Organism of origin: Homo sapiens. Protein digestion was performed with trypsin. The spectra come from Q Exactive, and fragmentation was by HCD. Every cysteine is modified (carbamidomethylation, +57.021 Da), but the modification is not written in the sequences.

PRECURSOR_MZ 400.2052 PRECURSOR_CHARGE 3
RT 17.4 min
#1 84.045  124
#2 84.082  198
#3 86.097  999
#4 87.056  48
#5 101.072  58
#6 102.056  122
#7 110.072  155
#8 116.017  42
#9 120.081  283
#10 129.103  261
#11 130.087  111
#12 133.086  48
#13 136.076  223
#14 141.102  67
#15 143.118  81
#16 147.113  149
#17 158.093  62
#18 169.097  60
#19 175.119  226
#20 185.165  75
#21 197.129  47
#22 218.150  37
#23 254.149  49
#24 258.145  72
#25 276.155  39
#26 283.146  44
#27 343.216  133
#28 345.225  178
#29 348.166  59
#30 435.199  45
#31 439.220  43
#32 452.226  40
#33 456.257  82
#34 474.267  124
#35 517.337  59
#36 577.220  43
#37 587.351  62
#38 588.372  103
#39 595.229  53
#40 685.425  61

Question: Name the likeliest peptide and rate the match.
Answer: QVHSCLEGLR (prob. 0.99)

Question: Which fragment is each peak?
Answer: {"84.045": "Imm-E-H2O", "86.097": "Imm-L/I", "101.072": "a1", "102.056": "Imm-E", "110.072": "Imm-H", "158.093": "y1-NH3", "175.119": "y1", "345.225": "y3", "348.166": "b3-NH3", "435.199": "b4-NH3", "452.226": "b4", "456.257": "y4-H2O", "474.267": "y4", "587.351": "y5", "595.229": "b5-NH3"}

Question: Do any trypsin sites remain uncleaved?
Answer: No, none.

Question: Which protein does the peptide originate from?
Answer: Mitochondrial potassium channel (CCDC51, Q96ER9), residues 312 to 321.

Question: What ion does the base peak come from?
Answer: The signal at m/z 86.097 is annotated Imm-L/I: the immonium ion of leucine or isoleucine.

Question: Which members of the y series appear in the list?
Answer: y1, y3, y4 and y5.